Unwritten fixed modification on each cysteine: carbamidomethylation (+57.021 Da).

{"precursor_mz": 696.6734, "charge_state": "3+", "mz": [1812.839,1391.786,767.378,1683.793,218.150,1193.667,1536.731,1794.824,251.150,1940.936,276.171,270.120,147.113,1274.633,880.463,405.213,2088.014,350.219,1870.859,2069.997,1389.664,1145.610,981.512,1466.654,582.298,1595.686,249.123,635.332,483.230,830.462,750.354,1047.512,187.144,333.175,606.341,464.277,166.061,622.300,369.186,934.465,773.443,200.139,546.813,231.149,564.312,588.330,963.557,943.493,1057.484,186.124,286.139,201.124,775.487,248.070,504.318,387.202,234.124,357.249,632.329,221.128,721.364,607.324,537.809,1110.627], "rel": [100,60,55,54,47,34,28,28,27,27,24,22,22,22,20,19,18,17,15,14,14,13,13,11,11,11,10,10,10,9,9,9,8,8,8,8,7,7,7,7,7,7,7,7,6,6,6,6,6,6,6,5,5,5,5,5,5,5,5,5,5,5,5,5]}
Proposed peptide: FKEFFDNLSGRDGEIDAK [secure, 99%]
Mods: none
Calculated monoisotopic mass: 2086.9960 Da
Matched intensity: 47%
Bond coverage: 11 of 17
Organism: Nematostella vectensis
Measured neutral mass: 2086.998 Da
Annotated peaks: 147.113 -> y1; 218.150 -> y2; 333.175 -> y3; 632.329 -> y6; 1047.512 -> y10; 1274.633 -> y12; 1389.664 -> y13; 1536.731 -> y14; 1683.793 -> y15; 1812.839 -> y16; 1940.936 -> y17; 276.171 -> b2; 405.213 -> b3; 1870.859 -> b16; 200.139 -> y2-H2O; 201.124 -> y2-NH3; 1794.824 -> y16-H2O; 387.202 -> b3-H2O; 2088.014 -> parent

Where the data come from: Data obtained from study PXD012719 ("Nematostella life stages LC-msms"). The sample originates from Nematostella vectensis. Protein digestion was performed with trypsin. The spectra were recorded on Q Exactive. The software merged each recognised isotope cluster into one peak at charge 1.